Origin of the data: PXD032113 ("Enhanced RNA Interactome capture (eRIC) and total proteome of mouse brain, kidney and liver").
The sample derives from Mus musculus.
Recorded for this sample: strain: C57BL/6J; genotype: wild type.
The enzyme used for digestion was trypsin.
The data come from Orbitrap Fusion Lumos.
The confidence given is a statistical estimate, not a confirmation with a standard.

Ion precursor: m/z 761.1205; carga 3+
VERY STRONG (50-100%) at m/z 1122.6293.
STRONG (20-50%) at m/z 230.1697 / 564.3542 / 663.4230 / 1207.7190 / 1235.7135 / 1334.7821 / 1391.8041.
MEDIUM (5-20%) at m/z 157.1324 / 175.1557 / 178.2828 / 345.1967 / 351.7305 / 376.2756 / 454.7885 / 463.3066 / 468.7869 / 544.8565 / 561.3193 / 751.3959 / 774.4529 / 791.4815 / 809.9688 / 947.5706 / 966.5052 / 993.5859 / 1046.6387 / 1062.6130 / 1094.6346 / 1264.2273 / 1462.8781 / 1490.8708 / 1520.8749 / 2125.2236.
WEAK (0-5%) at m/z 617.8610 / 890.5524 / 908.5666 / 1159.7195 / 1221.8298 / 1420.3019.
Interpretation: [TMT6plex]-DK[TMT6plex]PHGEIVGVQVTSK[TMT6plex] - near certain, 99%
Modifications: a TMT 6/10/11-plex tag on the N-terminus, a TMT 6/10/11-plex tag on K2 and a TMT 6/10/11-plex tag on K15
Chemical formula: C93[13C]12H176N23[15N]3O29
Calculated mass: 2280.3410 Da
Bonds covered: 13 of 14
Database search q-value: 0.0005
Measured neutral mass: 2280.340 Da
Ion assignments: intact tag = 230.1697, b1 = 345.1967, b2(2+) = 351.7305, y1 = 376.2756, y2 = 463.3066, b4(2+) = 468.7869, y3 = 564.3542, y4 = 663.4230, y5-NH3 = 774.4529, y5 = 791.4815, b11(2+) = 809.9688, y6 = 890.5524, y7 = 947.5706, b5 = 993.5859, y8 = 1046.6387, a6 = 1094.6346, b6 = 1122.6293, y9 = 1159.7195, a7 = 1207.7190, b7 = 1235.7135, b8 = 1334.7821, b9 = 1391.8041, a10 = 1462.8781, b10 = 1490.8708